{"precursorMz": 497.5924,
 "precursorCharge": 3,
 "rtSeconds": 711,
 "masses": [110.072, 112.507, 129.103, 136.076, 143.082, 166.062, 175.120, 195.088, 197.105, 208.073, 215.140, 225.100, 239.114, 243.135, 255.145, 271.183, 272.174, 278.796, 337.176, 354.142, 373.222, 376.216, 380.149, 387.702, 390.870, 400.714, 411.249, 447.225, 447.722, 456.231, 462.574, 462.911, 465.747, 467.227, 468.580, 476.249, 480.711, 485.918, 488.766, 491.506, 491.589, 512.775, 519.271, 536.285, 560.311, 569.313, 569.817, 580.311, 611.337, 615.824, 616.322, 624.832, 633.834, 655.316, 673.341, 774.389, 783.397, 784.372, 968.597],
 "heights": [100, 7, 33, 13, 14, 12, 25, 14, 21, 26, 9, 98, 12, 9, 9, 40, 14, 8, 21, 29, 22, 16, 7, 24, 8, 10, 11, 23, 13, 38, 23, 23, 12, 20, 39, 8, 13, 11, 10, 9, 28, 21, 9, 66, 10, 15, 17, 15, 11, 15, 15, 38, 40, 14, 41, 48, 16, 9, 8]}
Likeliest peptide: SHELLHTHYTPR [99%]
Intensity explained: 69%
Precursor neutral mass: 1489.755 Da
Order not fixed by the main ion series: none
What each peak is:
m/z 110.072: immonium H
m/z 225.100: b2
m/z 536.285: y4
m/z 774.389: y6
m/z 673.341: y5
m/z 633.834: y10++
m/z 468.580: y11+++
m/z 624.832: y10-H2O++
m/z 456.231: y7++
m/z 354.142: b3
m/z 491.589: parent-H2O+++
m/z 175.120: y1
m/z 387.702: y6++
m/z 447.225: y7-H2O++
m/z 373.222: y3
m/z 197.105: a2
m/z 337.176: y5++
m/z 512.775: y8++
m/z 467.227: b4
m/z 569.817: y9++ isotope
m/z 580.311: b5
m/z 569.313: y9++
m/z 272.174: y2
m/z 136.076: immonium Y
m/z 447.722: y7-NH3++
m/z 239.114: int. HT
m/z 560.311: y9-H2O++
m/z 400.714: b7-H2O++
m/z 215.140: int. EL-CO
m/z 243.135: int. EL
m/z 255.145: y2-NH3

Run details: The sample comes from Desulfofundulus sp. TPOSR. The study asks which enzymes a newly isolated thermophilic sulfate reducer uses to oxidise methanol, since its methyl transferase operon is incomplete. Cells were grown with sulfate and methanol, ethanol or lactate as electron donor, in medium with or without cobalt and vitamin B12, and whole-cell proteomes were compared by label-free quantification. Sample details: strain: TPOSR (DSM 110707); genome: GCF_011393055.1; material: cells; treatment: lactate (20 mM) as electron donor; time: mid-exponential phase. Enzymatic digestion was performed using trypsin. Instrument: Orbitrap Exploris 480; fragmentation: HCD.